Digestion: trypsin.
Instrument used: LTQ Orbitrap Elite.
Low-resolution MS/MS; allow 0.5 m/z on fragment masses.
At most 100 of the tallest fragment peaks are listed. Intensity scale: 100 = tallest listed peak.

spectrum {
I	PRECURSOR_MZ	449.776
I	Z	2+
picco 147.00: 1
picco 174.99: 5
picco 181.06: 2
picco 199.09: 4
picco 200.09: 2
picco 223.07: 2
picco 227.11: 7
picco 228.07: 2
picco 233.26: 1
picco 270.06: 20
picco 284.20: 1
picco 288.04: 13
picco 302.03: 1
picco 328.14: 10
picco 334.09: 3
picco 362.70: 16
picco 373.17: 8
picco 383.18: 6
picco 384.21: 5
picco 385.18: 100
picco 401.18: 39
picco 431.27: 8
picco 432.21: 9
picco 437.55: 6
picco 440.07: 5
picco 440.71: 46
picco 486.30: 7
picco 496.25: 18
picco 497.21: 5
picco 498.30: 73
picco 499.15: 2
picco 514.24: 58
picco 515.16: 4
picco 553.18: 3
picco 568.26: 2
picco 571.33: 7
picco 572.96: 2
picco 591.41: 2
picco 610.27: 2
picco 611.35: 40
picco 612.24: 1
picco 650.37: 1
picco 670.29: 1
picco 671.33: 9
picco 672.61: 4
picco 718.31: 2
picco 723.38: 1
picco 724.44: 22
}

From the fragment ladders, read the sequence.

The precursor, m/z 449.776 with charge state 2+, has neutral mass 897.537 Da.

In the y series, reading runs from the C-terminus and begins at water plus a proton (19.018):
y 181.06: +162.04 = a gap of unknown composition
y 328.14: +147.08 = F
y 385.18: +57.04 = G
y 498.30: +113.12 = L/I
y 611.35: +113.05 = L/I
y 724.44: +113.09 = L/I
Interval from the last y ion to the full peptide (MH+): 174.10 = a gap (could be A + C, or S + S, in either order)

b ladder as read from the N-terminus, with a proton (1.007) as the base:
b2 174.99: +173.98 = a gap (could be A + C, or S + S, in either order)
b3 288.04: +113.05 = L/I
b4 401.18: +113.14 = L/I
b5 514.24: +113.06 = L/I
b6 571.33: +57.09 = G
b7 718.31: +146.98 = F
Delta mass, final b ion to full peptide (MH+ minus water): 162.22 = a gap of unknown composition

These singly charged ions give only part of the sequence: [gap 173.98]LLLGF[gap 162.04]. Leu and Ile weigh the same, so both are written L.

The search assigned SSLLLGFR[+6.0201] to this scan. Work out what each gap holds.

173.98: SS, 174.064 by calculation
162.04: R[+6.0201], 162.121 by calculation
Its calculated mass is 897.538 Da, and the precursor gives 897.537.

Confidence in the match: 99%
Peak labels: b2 = 174.99, y1 = 181.06, b3-H2O = 270.06, b3 = 288.04, y2 = 328.14, y6^2+ = 362.70, a4 = 373.17, b4-H2O = 383.18, y3 = 385.18, b4 = 401.18, prec-H2O^2+ = 440.71, a5 = 486.30, b5-H2O = 496.25, b5-H2O isotope = 497.21, y4 = 498.30, y4 isotope = 499.15, b5 = 514.24, b5 isotope = 515.16, b6 = 571.33, y5 = 611.35, y5 isotope = 612.24, b7 = 718.31, y6 = 724.44